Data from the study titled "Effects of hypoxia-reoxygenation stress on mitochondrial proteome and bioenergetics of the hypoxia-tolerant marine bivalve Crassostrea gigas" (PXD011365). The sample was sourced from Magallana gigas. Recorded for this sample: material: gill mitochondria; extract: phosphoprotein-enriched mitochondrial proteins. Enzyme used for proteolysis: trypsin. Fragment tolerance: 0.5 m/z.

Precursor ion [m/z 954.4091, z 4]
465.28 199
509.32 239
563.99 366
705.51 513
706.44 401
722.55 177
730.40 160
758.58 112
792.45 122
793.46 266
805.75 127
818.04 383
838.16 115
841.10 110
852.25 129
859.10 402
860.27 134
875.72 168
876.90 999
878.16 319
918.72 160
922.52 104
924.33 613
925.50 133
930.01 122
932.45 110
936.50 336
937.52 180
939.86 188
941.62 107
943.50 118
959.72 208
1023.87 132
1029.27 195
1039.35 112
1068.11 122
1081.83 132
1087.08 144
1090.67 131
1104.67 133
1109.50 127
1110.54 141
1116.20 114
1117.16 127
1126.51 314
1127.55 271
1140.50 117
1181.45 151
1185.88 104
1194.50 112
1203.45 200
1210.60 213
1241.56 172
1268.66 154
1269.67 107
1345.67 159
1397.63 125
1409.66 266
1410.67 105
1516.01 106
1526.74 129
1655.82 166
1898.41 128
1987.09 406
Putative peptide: AAPPADQAAMDTQEGEGQQPADPQ(deam)PADPAVEEQGMEH
Posterior probability: 35%
Lower-ranked matches: AAPPADQAAMDTQEGEGQQ(deam)PADPQPADPAVEEQGMEH - 25%; AAPPADQAAMDTQEGEGQQPADPQPADPAVEEQGMEH isolated at M+1 - 20%; AAPPADQAAMDTQEGEGQ(deam)QPADPQPADPAVEEQGMEH - 10%
Neutral mass: 3813.607 Da
Peak assignments for the first candidate:
y10^2+ 563.99
y13^2+ 705.51
b8 722.55
y6 730.40
b9 793.46
y7 859.10
y7 iso1 860.27
b10 924.33
b10 iso1 925.50
y19^2+ or b21-H2O^2+ 1023.87
y9 1029.27
b11 1039.35
b22^2+ 1090.67
y10-NH3 1109.50
y10 1126.51
y10 iso1 1127.55
b12 1140.50
y22^2+ 1181.45
b24-H2O^2+ 1194.50
b24^2+ 1203.45
y11 1241.56
b13 1268.66
b13 iso1 1269.67
b14 1397.63
y13 1409.66
y13 iso1 1410.67